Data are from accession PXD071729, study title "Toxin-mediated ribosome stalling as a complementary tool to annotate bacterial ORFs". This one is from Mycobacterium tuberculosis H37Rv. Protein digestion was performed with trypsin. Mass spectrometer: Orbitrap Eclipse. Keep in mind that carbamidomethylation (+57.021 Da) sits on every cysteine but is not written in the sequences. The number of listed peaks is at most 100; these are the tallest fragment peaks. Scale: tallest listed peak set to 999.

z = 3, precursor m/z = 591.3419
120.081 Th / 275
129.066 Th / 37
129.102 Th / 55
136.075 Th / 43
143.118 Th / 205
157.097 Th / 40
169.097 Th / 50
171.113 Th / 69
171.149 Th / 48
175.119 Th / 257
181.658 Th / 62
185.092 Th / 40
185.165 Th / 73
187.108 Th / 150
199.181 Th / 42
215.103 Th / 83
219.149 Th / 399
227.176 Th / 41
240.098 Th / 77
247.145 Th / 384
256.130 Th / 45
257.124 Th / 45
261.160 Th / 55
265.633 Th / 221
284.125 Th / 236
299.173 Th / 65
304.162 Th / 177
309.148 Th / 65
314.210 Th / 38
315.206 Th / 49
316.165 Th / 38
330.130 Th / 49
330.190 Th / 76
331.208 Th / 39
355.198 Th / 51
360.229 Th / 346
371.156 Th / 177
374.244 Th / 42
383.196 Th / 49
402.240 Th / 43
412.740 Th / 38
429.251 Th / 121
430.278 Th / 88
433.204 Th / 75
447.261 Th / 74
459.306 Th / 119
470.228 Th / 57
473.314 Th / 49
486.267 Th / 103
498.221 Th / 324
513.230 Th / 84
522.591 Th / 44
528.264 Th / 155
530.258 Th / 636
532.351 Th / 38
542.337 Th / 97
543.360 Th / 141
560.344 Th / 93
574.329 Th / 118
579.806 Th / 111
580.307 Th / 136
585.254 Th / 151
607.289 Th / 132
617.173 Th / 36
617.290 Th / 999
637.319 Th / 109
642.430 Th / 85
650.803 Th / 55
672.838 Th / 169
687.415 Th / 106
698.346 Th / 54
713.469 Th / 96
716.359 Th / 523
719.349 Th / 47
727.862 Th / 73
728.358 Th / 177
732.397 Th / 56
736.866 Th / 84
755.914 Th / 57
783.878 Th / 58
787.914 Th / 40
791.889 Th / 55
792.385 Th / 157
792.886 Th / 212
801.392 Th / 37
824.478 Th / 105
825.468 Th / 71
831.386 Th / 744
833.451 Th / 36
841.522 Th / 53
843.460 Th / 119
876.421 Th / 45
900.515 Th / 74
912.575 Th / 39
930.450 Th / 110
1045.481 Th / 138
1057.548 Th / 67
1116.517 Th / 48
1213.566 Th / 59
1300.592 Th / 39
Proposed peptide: VFISGIDQAQAVLVVGR
Certainty: 98%
Runners-up: -
Mods: none | Theoretical neutral mass: 1770.9992 Da | Mass error: +2.6 ppm | Share of listed intensity explained: 21% | Backbone bonds with an ion: 11 of 16 | Protein: Acyl-CoA dehydrogenase FadE12 (fadE12, P9WQG3) | Species: Mycobacterium tuberculosis | Residues the ladder does not order: V1-F2, G5-D7, Q8-A9, V15-G16
Identified fragments: 120.081 Imm-F; 175.119 y(1); 219.149 a(2); 247.145 b(2); 299.173 internal QAV; 331.208 y(3); 360.229 b(3); 429.251 b(4)-H2O; 430.278 y(4); 447.261 b(4); 486.267 b(5)-H2O; 543.360 y(5); 642.430 y(6); 713.469 y(7); 732.397 b(7); 841.522 y(8)
Likely interfering peptide: VFLLSPADVDVSPEER (3+), giving 304.162 y(2); 433.204 y(3); 473.314 b(4); 530.258 y(4); 560.344 b(5); 617.290 y(5); 716.359 y(6); 831.386 y(7); 843.460 b(8); 930.450 y(8); 1045.481 y(9); 1116.517 y(10); 1213.566 y(11)